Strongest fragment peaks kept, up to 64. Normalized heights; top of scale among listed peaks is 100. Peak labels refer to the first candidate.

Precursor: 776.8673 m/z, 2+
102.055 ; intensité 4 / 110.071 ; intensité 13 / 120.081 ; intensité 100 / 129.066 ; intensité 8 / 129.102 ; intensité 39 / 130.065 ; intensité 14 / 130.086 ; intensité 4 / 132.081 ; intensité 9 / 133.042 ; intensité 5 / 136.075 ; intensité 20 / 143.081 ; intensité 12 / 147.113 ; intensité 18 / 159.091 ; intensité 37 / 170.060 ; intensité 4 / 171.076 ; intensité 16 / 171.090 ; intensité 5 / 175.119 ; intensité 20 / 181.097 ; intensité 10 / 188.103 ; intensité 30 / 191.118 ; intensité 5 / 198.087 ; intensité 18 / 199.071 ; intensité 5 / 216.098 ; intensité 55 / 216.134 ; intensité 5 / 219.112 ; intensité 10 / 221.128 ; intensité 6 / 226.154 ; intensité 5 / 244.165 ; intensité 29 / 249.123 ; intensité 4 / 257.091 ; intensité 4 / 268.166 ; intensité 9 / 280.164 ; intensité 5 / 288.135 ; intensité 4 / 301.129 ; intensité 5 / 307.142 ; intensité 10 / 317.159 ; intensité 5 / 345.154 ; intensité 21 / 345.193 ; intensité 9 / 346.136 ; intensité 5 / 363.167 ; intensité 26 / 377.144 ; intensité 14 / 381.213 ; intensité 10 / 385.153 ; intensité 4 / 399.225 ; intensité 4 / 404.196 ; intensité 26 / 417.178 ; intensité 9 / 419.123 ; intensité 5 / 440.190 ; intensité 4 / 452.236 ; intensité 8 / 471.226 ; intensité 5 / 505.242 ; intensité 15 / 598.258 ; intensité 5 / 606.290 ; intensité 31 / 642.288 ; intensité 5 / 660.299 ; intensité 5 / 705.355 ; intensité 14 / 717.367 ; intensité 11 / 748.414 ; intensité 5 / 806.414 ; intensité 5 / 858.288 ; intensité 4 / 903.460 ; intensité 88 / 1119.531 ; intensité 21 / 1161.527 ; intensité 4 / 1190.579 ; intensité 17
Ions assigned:
imm E 102.055
imm F 120.081
y1-H2O 129.102
y1-NH3 130.086
imm C(cam) 133.042
y1 147.113
a2 188.103
FA-CO internal 191.118
b2-H2O 198.087
b2-NH3 199.071
b2 216.098
FA internal 219.112
TF-CO internal 221.128
y2-H2O 226.154
y2 244.165
TF internal 249.123
b3-H2O 345.154
b3-NH3 346.136
b3 363.167
PTVT internal 399.225
y3 404.196
b4-NH3 417.178
y8++ 452.236
y4 505.242
y5 606.290
PTVTTC[Carbamidomethyl] internal 660.299
y6 705.355
y7 806.414
y8 903.460
y10 1119.531
y11 1190.579
Matches:
- NTFASEPTVTTC[Carbamidomethyl]PK (prob. 0.99)
Mods: carbamidomethylation on C12 | Error: -2.5 ppm | Bonds covered: 11 of 13 | Source protein: Uncharacterized protein (NCU07997, Q7SAP3) | Residues: 292-305 | Taxon: Neurospora crassa | Measured neutral mass: 1551.720 Da

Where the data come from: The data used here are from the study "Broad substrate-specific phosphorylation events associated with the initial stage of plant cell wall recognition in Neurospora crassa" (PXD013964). Species: Neurospora crassa. Experimental condition: strain: FGSC 2489; genotype: wild type; medium: Vogel's salts, pre-grown on 2% sucrose; treatment: glucomannodextrins; dose: 2 mM; time: 2 minute. The protein sample was treated with trypsin for digestion. Mass spectrometer: Q Exactive.